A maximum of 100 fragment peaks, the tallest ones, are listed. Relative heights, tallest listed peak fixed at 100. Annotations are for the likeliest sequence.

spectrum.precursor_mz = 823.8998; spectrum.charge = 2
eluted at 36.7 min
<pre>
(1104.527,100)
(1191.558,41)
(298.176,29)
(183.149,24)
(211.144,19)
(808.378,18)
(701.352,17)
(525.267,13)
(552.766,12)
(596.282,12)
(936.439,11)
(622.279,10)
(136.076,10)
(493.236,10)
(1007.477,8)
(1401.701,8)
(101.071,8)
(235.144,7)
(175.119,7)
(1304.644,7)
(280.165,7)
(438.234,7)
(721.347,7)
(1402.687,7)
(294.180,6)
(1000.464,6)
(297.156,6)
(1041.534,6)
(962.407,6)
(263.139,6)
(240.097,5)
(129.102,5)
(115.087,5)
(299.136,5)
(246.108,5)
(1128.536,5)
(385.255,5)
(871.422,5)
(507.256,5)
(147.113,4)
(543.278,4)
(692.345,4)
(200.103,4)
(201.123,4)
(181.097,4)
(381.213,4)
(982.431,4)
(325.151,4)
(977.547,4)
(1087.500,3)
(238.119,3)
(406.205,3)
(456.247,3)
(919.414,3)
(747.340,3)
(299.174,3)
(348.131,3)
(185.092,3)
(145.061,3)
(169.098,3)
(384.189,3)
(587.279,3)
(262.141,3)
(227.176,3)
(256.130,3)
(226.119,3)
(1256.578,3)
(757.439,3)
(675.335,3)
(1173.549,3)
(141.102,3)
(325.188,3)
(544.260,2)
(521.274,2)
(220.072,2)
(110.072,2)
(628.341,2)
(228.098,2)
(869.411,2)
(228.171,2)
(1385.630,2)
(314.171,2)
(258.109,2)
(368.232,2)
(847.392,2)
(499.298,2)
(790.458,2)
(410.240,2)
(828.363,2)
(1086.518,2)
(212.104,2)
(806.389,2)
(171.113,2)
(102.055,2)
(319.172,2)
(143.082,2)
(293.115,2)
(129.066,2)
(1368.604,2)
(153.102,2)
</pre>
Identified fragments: 175.119 y1, 319.172 y3, 406.205 y4, 493.236 y5, 622.279 y6, 721.347 y7, 808.378 y8, 936.439 y9, 1007.477 y10, 1104.527 y11, 552.766 y11++, 1191.558 y12, 596.282 y12++, 1304.644 y13, 1401.701 y14, 701.352 y14++, 145.061 b2, 246.108 b3, 456.247 b5, 543.278 b6, 919.414 y9-NH3, 1086.518 y11-H2O, 1087.500 y11-NH3, 1173.549 y12-H2O, 587.279 y12-H2O++, 692.345 y14-H2O++, 228.098 b3-H2O, 325.151 b4-H2O, 438.234 b5-H2O, 525.267 b6-H2O, 141.102 PA-CO internal, 169.098 PA internal, 183.149 PL-CO internal, 185.092 SP internal, 200.103 AQ internal, 201.123 LS internal, 211.144 PL internal, 238.119 GTP-H2O internal, 256.130 GTP internal, 280.165 PLS-H2O internal, 297.156 PAQ internal, 298.176 PLS internal, 384.189 SPAQ internal, 101.071 imm(Q), 102.055 imm(E)
Assignment: SGTPLSPAQSVESSGSR
ID confidence: 99%
Runners-up: nothing close
Modified residues: none
Intensity explained: 70%
Cleavages seen: 14 of 16
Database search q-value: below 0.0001
Observed mass: 1645.785 Da
Residues whose order the peaks leave open: S1-G2, G15-S16

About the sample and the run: The sample analysed here came from Drosophila melanogaster. Cleavage enzyme: trypsin. Peptides were fragmented with HCD and the spectra were recorded on Q Exactive.